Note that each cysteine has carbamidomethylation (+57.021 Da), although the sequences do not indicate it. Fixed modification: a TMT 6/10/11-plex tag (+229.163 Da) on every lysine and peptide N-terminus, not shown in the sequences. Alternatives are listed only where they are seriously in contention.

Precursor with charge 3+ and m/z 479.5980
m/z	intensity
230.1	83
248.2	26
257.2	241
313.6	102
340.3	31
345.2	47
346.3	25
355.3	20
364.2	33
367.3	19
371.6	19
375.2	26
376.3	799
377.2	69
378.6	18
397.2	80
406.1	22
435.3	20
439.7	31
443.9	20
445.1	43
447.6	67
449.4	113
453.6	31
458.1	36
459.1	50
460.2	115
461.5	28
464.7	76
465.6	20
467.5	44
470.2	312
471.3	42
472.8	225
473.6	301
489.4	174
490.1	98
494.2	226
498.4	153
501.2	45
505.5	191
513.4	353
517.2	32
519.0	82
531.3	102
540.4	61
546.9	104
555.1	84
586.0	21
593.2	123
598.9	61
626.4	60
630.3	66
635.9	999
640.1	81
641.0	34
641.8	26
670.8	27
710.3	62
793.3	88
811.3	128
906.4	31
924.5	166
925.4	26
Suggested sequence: N[Deamidated]DSYTLHK (prob. 0.99)
Molecular formula: C58[13C]8H103N13[15N]2O20; Error: +0.6 ppm; Intensity explained: 44%; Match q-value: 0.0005; From protein: 26S proteasome regulatory subunit 8 (PSMC5, P62195); Residues: 118-125; Protein's organism: Homo sapiens; Order not fixed by the main ion series: S3-Y4
Ions assigned: 257.2 y2 2+; 313.6 y3 2+; 345.2 b1; 364.2 y4 2+; 376.3 y1; 377.2 y1 M+1; 397.2 b5-H2O 2+; 460.2 b2; 473.6 precursor-H2O 3+; 489.4 y6 2+; 513.4 y2; 531.3 b7 2+; 546.9 y7 2+; 626.4 y3; 710.3 b4; 793.3 b5-H2O; 811.3 b5; 924.5 b6; 925.4 b6 M+1

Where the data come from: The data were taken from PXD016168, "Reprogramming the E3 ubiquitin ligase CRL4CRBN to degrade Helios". Source organism: Homo sapiens. The sample: run type: fraction series; strain: Jurkat; material: cells; health: T-cell acute lymphoblastic leukemia cell line; time: 4 hours; tmt channels: vehicle (DMSO) x3, ALV1 1 µM, ALV2 1 µM; fraction: 7. The protease here was trypsin. The fragmentation method was CID, and the measurements were made on Orbitrap Fusion Lumos. The fragment scans are low resolution (about ±0.5 m/z).